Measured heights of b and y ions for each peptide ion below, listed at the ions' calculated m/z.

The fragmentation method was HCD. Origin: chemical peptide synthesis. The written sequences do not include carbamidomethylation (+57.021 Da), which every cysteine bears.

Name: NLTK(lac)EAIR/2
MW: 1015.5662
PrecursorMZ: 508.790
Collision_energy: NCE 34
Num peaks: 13
175.119 56 y1
228.134 37 b2
288.203 6 y2
329.182 3 b3
344.703 4 y5(2+)
359.240 14 y3
395.227 6 y6(2+)
451.769 1 y7(2+)
488.283 29 y4
688.399 38 y5
729.378 1 b6
789.446 100 y6
902.531 4 y7

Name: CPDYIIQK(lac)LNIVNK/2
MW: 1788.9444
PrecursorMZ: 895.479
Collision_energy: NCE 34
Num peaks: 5
147.113 48 y1
261.156 100 y2
360.224 26 y3
473.308 11 y4
587.351 15 y5

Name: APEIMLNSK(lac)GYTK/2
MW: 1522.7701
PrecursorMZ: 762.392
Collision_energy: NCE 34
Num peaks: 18
147.113 11 y1
169.097 41 b2
248.160 16 y2
298.140 84 b3
411.224 34 y3
468.245 38 y4
542.264 11 b5
655.348 3 b6
668.361 17 y5
726.874 11 y12(2+)
755.393 29 y6
856.423 2 b8
869.436 61 y7
982.520 68 y8
1113.561 100 y9
1226.645 44 y10
1355.688 30 y11
1452.740 2 y12

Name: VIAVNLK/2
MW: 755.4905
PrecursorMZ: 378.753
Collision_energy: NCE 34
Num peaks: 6
147.113 77 y1
213.160 51 b2
260.197 49 y2
284.197 34 b3
374.240 34 y3
544.345 100 y5

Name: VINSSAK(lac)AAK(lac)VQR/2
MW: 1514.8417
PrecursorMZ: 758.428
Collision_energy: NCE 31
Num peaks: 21
175.119 100 y1
213.160 70 b2
303.178 34 y2
327.203 32 b3
402.246 31 y3
414.235 12 b4
472.780 6 y7(2+)
501.267 1 b5
508.298 7 y8(2+)
602.362 32 y4
673.399 59 y5
744.436 92 y6
772.420 8 b7
843.457 1 b8
914.494 4 b9
944.552 81 y7
1015.589 35 y8
1102.621 40 y9
1114.610 1 b10
1189.654 28 y10
1303.696 56 y11

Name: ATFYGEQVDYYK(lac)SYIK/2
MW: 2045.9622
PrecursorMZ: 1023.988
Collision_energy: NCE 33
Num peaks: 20
147.113 49 y1
173.092 24 b2
260.197 38 y2
320.160 24 b3
423.260 33 y3
483.224 6 b4
510.292 100 y4
669.288 14 b6
710.408 77 y5
797.346 5 b7
864.412 4 y13(2+)
873.472 44 y6
896.415 4 b8
1036.535 52 y7
1151.562 79 y8
1250.630 33 y9
1378.689 19 y10
1507.731 11 y11
1564.753 26 y12
1727.816 5 y13

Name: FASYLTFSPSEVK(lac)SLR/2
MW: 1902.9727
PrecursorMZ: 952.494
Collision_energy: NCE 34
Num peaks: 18
175.119 22 y1
219.113 23 b2
288.203 5 y2
306.145 22 b3
469.208 2 b4
494.277 5 y8(2+)
575.351 6 y4
674.420 12 y5
683.340 2 b6
803.462 3 y6
890.494 6 y7
987.547 100 y8
1074.579 93 y9
1221.647 72 y10
1322.695 96 y11
1435.779 29 y12
1598.842 5 y13
1685.875 3 y14

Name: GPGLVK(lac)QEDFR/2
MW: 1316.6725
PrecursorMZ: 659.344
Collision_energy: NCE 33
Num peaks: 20
155.081 26 b2
175.119 25 y1
212.103 50 b3
322.187 88 y2
325.187 22 b4
424.255 11 b5
437.214 10 y3
447.719 3 y6(2+)
497.254 2 y7(2+)
566.257 11 y4
624.372 4 b6
630.833 10 y10(2+)
694.315 36 y5
752.430 2 b7
881.473 1 b8
894.432 100 y6
993.500 88 y7
996.500 3 b9
1106.584 12 y8
1163.605 39 y9

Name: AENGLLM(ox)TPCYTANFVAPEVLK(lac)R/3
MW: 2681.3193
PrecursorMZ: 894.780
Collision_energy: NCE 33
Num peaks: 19
175.119 17 y1
201.087 5 b2
372.151 7 b4
407.245 28 y6(2+)
442.764 4 y7(2+)
485.235 6 b5
488.319 6 y3
587.388 16 y4
598.320 4 b6
716.430 7 y5
745.355 8 b7
813.483 100 y6
846.403 6 b8
884.520 77 y7
983.588 50 y8
1130.657 15 y9
1244.700 14 y10
1315.737 6 y11
1416.785 4 y12

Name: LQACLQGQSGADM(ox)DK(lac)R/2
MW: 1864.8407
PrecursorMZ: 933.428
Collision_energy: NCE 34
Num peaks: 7
175.119 49 y1
242.150 58 b2
313.187 22 b3
375.235 100 y2
967.415 29 y8
1152.495 45 y10
1280.554 19 y11